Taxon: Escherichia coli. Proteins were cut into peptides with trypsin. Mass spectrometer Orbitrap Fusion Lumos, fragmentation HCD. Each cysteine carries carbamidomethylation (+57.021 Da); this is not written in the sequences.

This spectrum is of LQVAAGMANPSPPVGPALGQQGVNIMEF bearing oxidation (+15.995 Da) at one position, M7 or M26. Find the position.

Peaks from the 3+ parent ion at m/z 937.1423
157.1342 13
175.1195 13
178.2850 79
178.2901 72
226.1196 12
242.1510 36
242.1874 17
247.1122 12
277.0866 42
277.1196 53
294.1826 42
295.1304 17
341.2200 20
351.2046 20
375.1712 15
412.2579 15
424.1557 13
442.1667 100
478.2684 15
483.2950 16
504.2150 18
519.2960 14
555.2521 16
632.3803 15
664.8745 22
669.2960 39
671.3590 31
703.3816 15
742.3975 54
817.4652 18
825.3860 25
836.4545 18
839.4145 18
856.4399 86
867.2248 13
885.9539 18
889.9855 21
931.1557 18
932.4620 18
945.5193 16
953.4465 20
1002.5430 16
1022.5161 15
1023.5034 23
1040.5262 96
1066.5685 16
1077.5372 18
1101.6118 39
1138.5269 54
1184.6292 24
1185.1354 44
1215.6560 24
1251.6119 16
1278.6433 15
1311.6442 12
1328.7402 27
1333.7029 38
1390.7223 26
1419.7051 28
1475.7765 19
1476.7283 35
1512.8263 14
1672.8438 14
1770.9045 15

Evidence: y3 at 442.1667, b9 at 856.4399 and b11 at 1040.5262. Fits M26. Does not fit M7. Assigned site M26: LQVAAGMANPSPPVGPALGQQGVNIM(+15.99)EF.

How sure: near certain, 99%
Fragment assignments:
226.12 int. GPA
242.15 b2
277.09 int. M(+15.99)E
277.12 y2-H2O
294.18 int. PPV
295.13 y2
341.22 b3
351.20 int. PPVG
375.17 int. NIM(+15.99)
412.26 b4
424.16 y3-H2O
442.17 y3
478.27 int. PSPPV
483.30 b5
504.22 int. NIM(+15.99)E
519.30 int. PPVGPA
555.25 y4
669.30 y5
671.36 b7
742.40 b8
825.39 y7
839.41 b9-NH3
856.44 b9
953.45 y8
1022.52 b11-H2O
1023.50 b11-NH3
1040.53 b11
1138.53 y10
1251.61 y11
1333.70 b14
1390.72 b15
1419.71 y13
1476.73 y14
1672.84 y16